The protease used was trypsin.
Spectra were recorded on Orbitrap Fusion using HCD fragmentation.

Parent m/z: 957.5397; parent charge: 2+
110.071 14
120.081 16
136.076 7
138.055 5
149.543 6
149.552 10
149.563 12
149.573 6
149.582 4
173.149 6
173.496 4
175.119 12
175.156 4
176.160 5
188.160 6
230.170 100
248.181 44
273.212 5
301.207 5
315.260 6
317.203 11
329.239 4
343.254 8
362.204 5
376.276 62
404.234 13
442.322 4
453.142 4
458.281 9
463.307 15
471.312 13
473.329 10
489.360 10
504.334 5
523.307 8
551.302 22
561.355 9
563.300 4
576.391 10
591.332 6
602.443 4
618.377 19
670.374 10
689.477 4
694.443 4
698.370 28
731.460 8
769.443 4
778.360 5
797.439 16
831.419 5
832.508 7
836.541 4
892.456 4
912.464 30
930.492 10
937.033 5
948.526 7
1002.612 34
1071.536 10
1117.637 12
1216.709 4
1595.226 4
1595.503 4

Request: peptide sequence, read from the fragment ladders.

Precursor m/z 957.5397 at 2+ works out to 1913.065 Da neutral mass.

The y ladder begins at 19.018 (water plus a proton) and is read from the C-terminus:
y1 376.276: +357.258 = K(+229.16)
y2 504.334: +128.058 = Q
y3 561.355: +57.021 = G
y4 618.377: +57.022 = G
y5 731.460: +113.083 = L/I
y6 832.508: +101.048 = T
y8 1002.612: +170.104 = a gap that could be A + V, or G + L/I
y9 1117.637: +115.025 = a mass that would fit D
y10 1216.709: +99.072 = V
From the end of the y ladder to the whole peptide (MH+): 697.36 = an unresolved gap

b-ion series, N-terminus onward, starting at 1.007 (a proton):
b1 317.203: +316.196 = S with the terminal +229.16
b2 404.234: +87.031 = S
b3 551.302: +147.068 = F
b4 698.370: +147.068 = F
b5 797.439: +99.069 = V
b6 912.464: +115.025 = a mass that would fit D

Combined: (tmt)-SSFFV[115.025][170.104]TLGGQK(tmt). These steps give only the mass of each gap. Any L could be I.

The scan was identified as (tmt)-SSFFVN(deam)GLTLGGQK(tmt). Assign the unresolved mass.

115.025 Da is N(deam), whose residues add up to 115.027.
170.104 Da is GL, whose residues add up to 170.106.
Peptide mass: 1913.066 Da (calculated).

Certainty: very high
Fragment assignments:
120.081: F immonium
230.170: intact tag
317.203: b1
376.276: y1
404.234: b2
504.334: y2
523.307: a3
551.302: b3
561.355: y3
618.377: y4
670.374: a4
698.370: b4
731.460: y5
769.443: a5
797.439: b5
832.508: y6
912.464: b6
948.526: prec-H2O++
1002.612: y8
1117.637: y9
1216.709: y10